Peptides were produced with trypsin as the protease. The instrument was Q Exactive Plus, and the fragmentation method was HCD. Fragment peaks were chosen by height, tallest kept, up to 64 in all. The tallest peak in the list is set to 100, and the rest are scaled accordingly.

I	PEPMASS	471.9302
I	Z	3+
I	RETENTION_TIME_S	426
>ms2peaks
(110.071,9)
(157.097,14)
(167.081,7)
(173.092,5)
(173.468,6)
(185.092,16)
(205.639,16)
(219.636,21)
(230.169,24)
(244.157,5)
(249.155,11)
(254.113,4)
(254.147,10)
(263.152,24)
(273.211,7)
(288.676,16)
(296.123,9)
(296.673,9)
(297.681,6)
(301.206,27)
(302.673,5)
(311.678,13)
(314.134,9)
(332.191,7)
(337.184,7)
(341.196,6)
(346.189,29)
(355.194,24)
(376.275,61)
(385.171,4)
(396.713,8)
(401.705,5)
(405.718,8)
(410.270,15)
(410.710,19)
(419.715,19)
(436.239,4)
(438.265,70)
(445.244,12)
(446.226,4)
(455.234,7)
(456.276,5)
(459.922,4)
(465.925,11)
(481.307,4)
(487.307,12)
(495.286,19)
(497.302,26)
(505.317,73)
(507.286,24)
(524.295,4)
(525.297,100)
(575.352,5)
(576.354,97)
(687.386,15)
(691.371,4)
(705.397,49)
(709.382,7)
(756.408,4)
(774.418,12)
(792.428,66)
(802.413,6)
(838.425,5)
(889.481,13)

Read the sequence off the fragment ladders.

Neutral precursor mass: 1412.769 Da, from m/z 471.9302 at charge 3+.

Beginning at water plus a proton (19.018), read the y ions from the C-terminus:
y1 376.275: +357.257 = K(+229.16)
y2 505.317: +129.042 = E
y3 576.354: +71.037 = A
y4 705.397: +129.043 = E
y5 792.428: +87.031 = S
y6 889.481: +97.053 = P
The gap from the last y ion to the whole peptide (MH+) is 524.30, which corresponds to residues not identified by this step

For the b series, read from the N-terminus and start from a proton (1.007):
b1 301.206: +300.199 = A with the terminal +229.16
b2 438.265: +137.059 = H
b3 525.297: +87.032 = S
b5 709.382: +184.085 = a gap that could be P + S
b6 838.425: +129.043 = E
From the final b ion to the whole peptide (MH+ minus water): 557.34 = residues not identified by this step

The peptide comes out as (tmt)-AHSPSEAEK(tmt), calculated mass 1412.767 Da.

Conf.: 99%
Fragment annotation:
110.071	H immonium
157.097	internal-SP-CO
167.081	internal-SP-H2O
185.092	internal-SP
219.636	b2^2+
230.169	intact tag
244.157	y2-H2O^2+
254.147	b3-H2O^2+
263.152	b3^2+
273.211	a1
296.123	internal-PSE-H2O
301.206	b1
302.673	b4-H2O^2+
311.678	b4^2+
314.134	internal-PSE
346.189	b5-H2O^2+
355.194	b5^2+
376.275	y1
385.171	internal-PSEA
410.270	a2
410.710	b6-H2O^2+
419.715	b6^2+
436.239	y6-H2O^2+
438.265	b2
445.244	y6^2+
446.226	b7-H2O^2+
455.234	b7^2+
465.925	prec-H2O^3+
487.307	y2-H2O
497.302	a3
505.317	y2
507.286	b3-H2O
525.297	b3
576.354	y3
687.386	y4-H2O
691.371	b5-H2O
705.397	y4
709.382	b5
774.418	y5-H2O
792.428	y5
838.425	b6
889.481	y6